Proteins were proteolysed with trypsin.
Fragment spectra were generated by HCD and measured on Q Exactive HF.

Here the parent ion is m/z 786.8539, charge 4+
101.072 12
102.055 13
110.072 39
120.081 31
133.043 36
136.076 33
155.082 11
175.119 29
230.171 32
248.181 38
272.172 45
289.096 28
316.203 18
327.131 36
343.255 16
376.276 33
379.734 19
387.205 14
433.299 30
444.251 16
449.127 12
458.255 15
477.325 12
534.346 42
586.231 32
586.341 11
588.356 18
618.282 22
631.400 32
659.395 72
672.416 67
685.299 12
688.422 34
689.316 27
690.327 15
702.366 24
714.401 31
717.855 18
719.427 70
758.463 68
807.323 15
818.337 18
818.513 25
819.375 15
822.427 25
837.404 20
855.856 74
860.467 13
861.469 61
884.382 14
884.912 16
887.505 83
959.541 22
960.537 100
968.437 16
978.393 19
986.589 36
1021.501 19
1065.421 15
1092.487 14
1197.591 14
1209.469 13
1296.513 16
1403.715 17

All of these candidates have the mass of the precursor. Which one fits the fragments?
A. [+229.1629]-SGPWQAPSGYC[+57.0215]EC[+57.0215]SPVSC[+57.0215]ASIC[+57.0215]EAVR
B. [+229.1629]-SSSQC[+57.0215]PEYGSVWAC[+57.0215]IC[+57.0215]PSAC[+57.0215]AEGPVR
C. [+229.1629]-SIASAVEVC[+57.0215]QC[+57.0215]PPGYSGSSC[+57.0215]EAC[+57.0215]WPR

It's C: [+229.1629]-SIASAVEVC[+57.0215]QC[+57.0215]PPGYSGSSC[+57.0215]EAC[+57.0215]WPR. Match counts for b and y ions: 1 for A, 1 for B and 15 for C.

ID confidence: firm, 98%
Fragment assignments: y1 +R = 175.119; y2 +P = 272.172; y3 +W = 458.255; y4 +C[+57.0215] = 618.282; y5 +A = 689.316; y7 +C[+57.0215]E = 978.393; y8 +S = 1065.421; y10 +GS = 1209.469; y11 +S = 1296.513; y14 2+ +PGY = 807.323; y15 2+ +P = 855.856; b4 = 588.356; b5 +A = 659.395; b6 +V = 758.463; b7 +E = 887.505; a5 = 631.400; C[+57.0215]QC[+57.0215] internal = 449.127; imm Q = 101.072; imm E = 102.055; imm C(cam) = 133.043; imm Y = 136.076; cleaved tag = 230.171